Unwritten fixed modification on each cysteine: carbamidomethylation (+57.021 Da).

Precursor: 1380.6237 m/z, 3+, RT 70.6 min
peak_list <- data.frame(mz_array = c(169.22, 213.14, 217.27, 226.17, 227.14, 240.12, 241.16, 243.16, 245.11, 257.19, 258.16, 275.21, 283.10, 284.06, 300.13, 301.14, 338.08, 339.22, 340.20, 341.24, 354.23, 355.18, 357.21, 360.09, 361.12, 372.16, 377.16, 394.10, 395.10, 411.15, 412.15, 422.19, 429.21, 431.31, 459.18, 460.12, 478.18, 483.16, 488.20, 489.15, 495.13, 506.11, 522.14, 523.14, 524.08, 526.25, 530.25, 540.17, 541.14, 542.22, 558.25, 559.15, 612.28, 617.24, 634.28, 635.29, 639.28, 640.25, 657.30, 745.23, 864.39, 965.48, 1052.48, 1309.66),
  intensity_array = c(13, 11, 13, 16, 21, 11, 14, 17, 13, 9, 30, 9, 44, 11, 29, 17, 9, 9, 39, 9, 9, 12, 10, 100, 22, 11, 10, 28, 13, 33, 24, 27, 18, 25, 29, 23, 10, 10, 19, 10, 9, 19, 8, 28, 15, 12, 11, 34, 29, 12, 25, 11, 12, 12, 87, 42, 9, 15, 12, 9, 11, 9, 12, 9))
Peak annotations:
  275.21 y(2)
  422.19 y(3)
  634.28 y(5)
  864.39 y(7)
  965.48 y(8)
  1052.48 y(9)
  429.21 b(4)
  558.25 b(5)
  657.30 b(6)
  257.19 y(2)-H2O
  258.16 y(2)-NH3
  283.10 b(3)-H2O
  411.15 b(4)-H2O
  540.17 b(5)-H2O
  639.28 b(6)-H2O
  640.25 b(6)-NH3
  530.25 a(5)
  559.15 b(5) M+1
  635.29 y(5) M+1
ID: EGNQEVPFDVPELWYEDEKHSLNSSSASTTEPDFQK
Estimated confidence: 90%
Formula: C181H263N45O67
Protein: Leucine-rich PPR motif-containing protein, mitochondrial (LRPPRC, P42704)
Species: Homo sapiens
Precursor neutral mass: 4138.849 Da
Order not fixed by the main ion series: E1-Q4, P7-A27, T30-E31, P32-D33, Q35-K36

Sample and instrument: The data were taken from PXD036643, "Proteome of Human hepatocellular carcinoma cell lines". Organism of origin: Homo sapiens. The proteins had been digested by trypsin. For these measurements the instrument was Q Exactive HF and fragmentation was done by HCD. MS2 resolution: low (0.5 m/z tolerance).